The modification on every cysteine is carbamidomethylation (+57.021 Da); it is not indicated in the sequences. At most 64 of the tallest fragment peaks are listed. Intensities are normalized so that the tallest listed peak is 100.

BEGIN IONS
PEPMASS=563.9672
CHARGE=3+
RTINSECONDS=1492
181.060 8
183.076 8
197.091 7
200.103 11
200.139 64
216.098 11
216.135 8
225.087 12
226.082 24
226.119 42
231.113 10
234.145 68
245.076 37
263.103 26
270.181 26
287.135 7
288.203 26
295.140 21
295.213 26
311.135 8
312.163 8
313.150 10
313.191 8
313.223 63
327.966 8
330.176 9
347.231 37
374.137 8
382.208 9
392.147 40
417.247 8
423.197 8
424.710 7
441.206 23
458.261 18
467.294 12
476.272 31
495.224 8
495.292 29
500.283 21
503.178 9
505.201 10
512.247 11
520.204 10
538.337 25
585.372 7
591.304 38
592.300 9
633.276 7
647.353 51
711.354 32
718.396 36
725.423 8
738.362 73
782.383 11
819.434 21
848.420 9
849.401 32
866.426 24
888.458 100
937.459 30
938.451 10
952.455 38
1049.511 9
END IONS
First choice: AKIPGASQAQFDELSK
Confidence in the match: very strong
Lower-ranked matches: none
Formula: C74H120N20O25
Calculated monoisotopic mass: 1688.8733 Da
Precursor error: +3.8 ppm
Explained intensity: 57%
Fragment ions: 738.362 is y6, 234.145 is y2, 200.139 is b2, 313.223 is b3, 226.119 is int(PGA), 392.147 is int(FDE), 591.304 is y5, 347.231 is y3, 245.076 is int(DE), 849.401 is y7-NH3, 476.272 is y4, 937.459 is y8, 263.103 is int(FD), 295.213 is b3-H2O, 538.337 is b6, 866.426 is y7, 441.206 is int(PGASQ), 458.261 is y4-H2O, 467.294 is b5, 200.103 is int(QA), 216.098 is int(SQ), 512.247 is int(PGASQA), 313.150 is int(PGAS), 520.204 is int(QFDE), 848.420 is y7-H2O, 374.137 is int(FDE-H2O), 216.135 is y2-H2O, 313.191 is b7++, 287.135 is int(ASQ), 424.710 is y7-H2O++

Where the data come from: For digestion, trypsin was used. Mass spectrometer: Q Exactive. Fragmentation method: HCD.